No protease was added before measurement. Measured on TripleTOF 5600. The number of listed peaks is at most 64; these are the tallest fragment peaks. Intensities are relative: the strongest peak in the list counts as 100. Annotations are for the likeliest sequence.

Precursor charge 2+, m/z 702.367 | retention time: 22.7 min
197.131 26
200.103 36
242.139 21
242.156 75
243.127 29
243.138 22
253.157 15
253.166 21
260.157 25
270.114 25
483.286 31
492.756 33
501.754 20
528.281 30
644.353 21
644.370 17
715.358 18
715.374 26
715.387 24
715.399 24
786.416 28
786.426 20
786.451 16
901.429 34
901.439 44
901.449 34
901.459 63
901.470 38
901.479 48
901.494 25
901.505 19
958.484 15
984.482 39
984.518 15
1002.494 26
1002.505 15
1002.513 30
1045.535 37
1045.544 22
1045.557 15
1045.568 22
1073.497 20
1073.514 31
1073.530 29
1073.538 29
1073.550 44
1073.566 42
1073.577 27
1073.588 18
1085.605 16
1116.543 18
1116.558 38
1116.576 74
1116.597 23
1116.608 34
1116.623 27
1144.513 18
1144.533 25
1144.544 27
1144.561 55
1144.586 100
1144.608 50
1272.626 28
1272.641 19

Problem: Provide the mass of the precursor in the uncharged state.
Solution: The value is 1402.719 Da, the product of (m/z − 1.00728) and 2.

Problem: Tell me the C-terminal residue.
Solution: Leucine or isoleucine, L/I.

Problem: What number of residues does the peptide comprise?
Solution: Residue count: 13.

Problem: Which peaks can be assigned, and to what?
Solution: 260.157 y2+ +QI; 644.353 b5+; 715.387 b6+ +A; 786.426 b7+ +A; 901.449 b8+ +D; 1002.505 b9+ +T; 501.754 b9++; 1073.538 b10+ +A; 1144.586 b11+ +A; 1272.626 b12+ +Q; 243.138 y2-NH3+; 1116.543 y11-H2O+; 253.166 b2-NH3+; 984.482 b9-H2O+; 492.756 b9-H2O++; 1045.544 a10+; 1116.576 a11+

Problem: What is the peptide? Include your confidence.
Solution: LRSWTAADTAAQI
P(correct): 99%

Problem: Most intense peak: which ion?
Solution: Assignment for m/z 1144.586: b11+, i.e. the first 11 residues (LRSWTAADTAA), charge 1+.

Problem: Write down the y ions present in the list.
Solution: y2.